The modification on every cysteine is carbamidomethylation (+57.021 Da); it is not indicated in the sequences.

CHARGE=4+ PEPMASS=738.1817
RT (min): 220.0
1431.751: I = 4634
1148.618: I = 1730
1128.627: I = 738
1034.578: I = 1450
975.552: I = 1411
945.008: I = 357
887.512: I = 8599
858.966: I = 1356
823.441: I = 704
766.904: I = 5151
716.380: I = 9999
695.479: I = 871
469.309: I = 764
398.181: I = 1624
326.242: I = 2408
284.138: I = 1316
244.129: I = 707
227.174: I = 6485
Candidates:
  LIVIKQPIGVTAAITPWNFPAAMITRK (90%)
PTMs: none
Elemental formula: C139H229N35O33S
Share of listed intensity explained: 96%
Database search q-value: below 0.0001
Protein match: Glutarate-semialdehyde dehydrogenase (davD, Q88RC0)
Protein positions: 140-166
Taxon: Pseudomonas putida
Measured neutral mass: 2948.698 Da
Residues whose order the peaks leave open: I4-Q6, P7-V10, T11-A12, P16-W17, P20-K27
Fragment ions:
m/z 887.512: y8
m/z 1034.578: y9 +F
m/z 1148.618: y10 +N
m/z 1431.751: y12 +PW
m/z 716.380: y12++
m/z 766.904: y13++ +T
m/z 823.441: y14++ +I
m/z 858.966: y15++ +A
m/z 945.008: y17++ +TA
m/z 227.174: b2 +LI
m/z 326.242: b3 +V
m/z 695.479: b6 +IKQ
m/z 244.129: int(TAA)
m/z 284.138: int(PW)
m/z 398.181: int(PWN)
m/z 469.309: int(VIKQ)

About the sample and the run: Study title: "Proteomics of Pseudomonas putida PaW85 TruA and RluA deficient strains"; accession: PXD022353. The sample material stems from Pseudomonas putida KT2440. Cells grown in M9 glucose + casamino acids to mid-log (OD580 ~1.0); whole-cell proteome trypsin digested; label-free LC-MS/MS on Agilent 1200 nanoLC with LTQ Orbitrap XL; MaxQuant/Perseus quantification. Conditions of this sample: strain: PaW85 (KT2440 isogenic); material: whole cells; genotype: wild type; medium: M9 glucose + casamino acids; time: mid-log phase. Protease used: trypsin. Acquired on LTQ Orbitrap XL.